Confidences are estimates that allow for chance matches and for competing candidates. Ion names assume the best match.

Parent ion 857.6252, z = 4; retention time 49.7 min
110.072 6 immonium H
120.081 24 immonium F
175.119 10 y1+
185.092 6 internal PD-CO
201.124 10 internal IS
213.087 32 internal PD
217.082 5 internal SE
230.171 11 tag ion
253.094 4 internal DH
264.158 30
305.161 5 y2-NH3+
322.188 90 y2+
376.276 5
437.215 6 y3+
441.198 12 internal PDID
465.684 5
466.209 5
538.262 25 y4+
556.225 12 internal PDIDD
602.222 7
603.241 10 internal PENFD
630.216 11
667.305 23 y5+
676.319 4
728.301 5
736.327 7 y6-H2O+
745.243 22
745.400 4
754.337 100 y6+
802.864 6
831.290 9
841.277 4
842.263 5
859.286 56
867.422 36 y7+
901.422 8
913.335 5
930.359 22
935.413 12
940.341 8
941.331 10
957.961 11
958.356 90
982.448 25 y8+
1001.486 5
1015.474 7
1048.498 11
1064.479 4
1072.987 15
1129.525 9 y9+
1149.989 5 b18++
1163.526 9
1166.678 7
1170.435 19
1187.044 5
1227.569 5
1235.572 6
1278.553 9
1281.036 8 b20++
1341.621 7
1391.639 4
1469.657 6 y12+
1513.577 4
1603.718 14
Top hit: (+229.16)-DDFDHDNVPDIDDICPENFDISETDFR
Certainty: 90%
Mods: a TMT 6/10/11-plex tag on the N-terminus
Backbone bonds with an ion: 10 of 26
Protein match: Thrombospondin-1 (Thbs1, P35441)
Protein positions: 932-958
Taxon: Mus musculus
Measured neutral mass: 3426.472 Da

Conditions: Sample source (organism): Mus musculus. Conditions of this sample: strain: NOD; fraction: HiRIEF fraction 01. Digestion enzyme: trypsin. The instrument was Q Exactive HF, and the fragmentation method was HCD.